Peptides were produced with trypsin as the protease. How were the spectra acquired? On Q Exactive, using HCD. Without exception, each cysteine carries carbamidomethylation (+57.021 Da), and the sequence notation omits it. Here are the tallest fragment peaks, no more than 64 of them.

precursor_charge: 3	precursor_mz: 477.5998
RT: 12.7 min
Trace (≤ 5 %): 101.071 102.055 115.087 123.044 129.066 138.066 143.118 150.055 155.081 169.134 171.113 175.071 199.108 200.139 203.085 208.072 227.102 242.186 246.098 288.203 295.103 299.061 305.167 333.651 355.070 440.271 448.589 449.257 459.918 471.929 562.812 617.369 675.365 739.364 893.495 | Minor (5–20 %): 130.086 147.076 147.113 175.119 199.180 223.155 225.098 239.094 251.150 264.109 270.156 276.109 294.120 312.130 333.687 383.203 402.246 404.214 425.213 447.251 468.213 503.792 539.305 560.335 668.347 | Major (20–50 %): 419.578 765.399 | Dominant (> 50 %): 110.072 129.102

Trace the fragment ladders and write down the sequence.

The precursor m/z of 477.5998 at charge 3+ translates to a neutral mass of 1429.778 Da.

The y-ion series, read from the C-terminus, with a start of 19.018 (water plus a proton):
y1 175.119: +156.101 = R
y2 288.203: +113.084 = L/I
y3 402.246: +114.043 = N
y4 539.305: +137.059 = H
y5 668.347: +129.042 = E
y6 765.399: +97.052 = P
y7 893.495: +128.096 = K
From: last y ion; to: whole peptide (MH+); difference: 537.29 = an open gap

b ladder as read from the N-terminus, with a proton (1.007) as the base:
b2 175.071: +174.064 = a mass that would fit S + S
b3 312.130: +137.059 = H
b4 425.213: +113.083 = L/I

Given the precursor mass, the b ion at 425.213 and the y ion at 893.495 break bonds that are 113.08 apart: L/I

What the steps support is (174.064 Da)HLLKPEHNLR; they leave the rest open. L = Leu or Ile.

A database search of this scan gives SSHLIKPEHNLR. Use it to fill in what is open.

- SS: calculated 174.064, observed 174.064
Total: 1429.779 Da calculated, 1429.778 Da from the precursor.

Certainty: 99%
Matched peaks: 175.119 [y1], 288.203 [y2], 402.246 [y3], 539.305 [y4], 270.156 [y4++], 668.347 [y5], 765.399 [y6], 383.203 [y6++], 893.495 [y7], 447.251 [y7++], 503.792 [y8++], 560.335 [y9++], 419.578 [y10+++], 448.589 [y11+++], 175.071 [b2], 312.130 [b3], 425.213 [b4], 294.120 [b3-H2O], 147.076 [a2], 471.929 [p-NH3+++], 199.108 [internal PE-CO], 223.155 [internal HL-CO], 225.098 [internal SH], 227.102 [internal PE], 242.186 [internal IK], 251.150 [internal HL], 102.055 [E immonium], 110.072 [H immonium]